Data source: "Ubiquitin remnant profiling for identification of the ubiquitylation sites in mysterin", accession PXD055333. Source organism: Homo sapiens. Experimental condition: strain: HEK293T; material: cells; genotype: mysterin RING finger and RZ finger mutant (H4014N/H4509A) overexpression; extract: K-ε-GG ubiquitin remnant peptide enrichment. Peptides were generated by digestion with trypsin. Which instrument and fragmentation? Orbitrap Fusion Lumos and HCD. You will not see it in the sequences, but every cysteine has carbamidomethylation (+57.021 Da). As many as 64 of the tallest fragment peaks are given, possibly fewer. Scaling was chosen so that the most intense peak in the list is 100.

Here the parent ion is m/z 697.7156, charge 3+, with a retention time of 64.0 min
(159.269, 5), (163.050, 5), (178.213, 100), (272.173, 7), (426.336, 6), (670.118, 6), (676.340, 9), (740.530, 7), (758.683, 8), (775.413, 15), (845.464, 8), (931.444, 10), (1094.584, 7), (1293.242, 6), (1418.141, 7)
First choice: YAPRPIFISGTIVDK[+114.0429]SGR (confidence 0.60)
Observed mass: 2090.125 Da
Peaks accounted for: 676.340 (y5), 775.413 (y6), 845.464 (b7)